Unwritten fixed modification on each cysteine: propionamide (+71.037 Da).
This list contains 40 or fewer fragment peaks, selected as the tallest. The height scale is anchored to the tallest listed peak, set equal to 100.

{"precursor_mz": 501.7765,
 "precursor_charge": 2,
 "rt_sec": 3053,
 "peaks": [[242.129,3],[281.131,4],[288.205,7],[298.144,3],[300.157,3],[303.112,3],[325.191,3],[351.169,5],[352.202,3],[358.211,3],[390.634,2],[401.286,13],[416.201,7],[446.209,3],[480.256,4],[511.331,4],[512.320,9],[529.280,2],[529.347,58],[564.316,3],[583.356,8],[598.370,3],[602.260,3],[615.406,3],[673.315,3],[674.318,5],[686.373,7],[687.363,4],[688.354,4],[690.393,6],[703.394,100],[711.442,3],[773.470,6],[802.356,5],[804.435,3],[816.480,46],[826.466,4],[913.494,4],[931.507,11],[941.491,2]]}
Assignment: ADLCQLIR
Estimated probability: 99%
Mods: only the fixed ones
Monoisotopic mass: 1001.5328 Da
Mass error: +5.6 ppm
Backbone bonds with an ion: 6 of 7
Species: Homo sapiens
Measured neutral mass: 1001.538 Da
Residues the ladder does not order: I7-R8
Peaks accounted for: y2 at 288.205; b3 at 300.157; int(CQ) at 303.112; y5 2+ at 352.202; y3 at 401.286; int(LCQ) at 416.201; y4-NH3 at 512.320; int(LCQL) at 529.280; y4 at 529.347; b5 at 602.260; y5-NH3 at 686.373; y5 at 703.394; y6 at 816.480; y7-H2O at 913.494; y7 at 931.507

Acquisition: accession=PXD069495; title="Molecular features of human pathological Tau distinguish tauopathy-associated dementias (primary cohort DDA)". The sample material stems from Homo sapiens. Conditions of this sample: material: cerebral cortex; clinical group: Alzheimer disease; extract: sarkosyl-insoluble fraction. Proteolysis was carried out with trypsin. These spectra were measured on timsTOF Pro.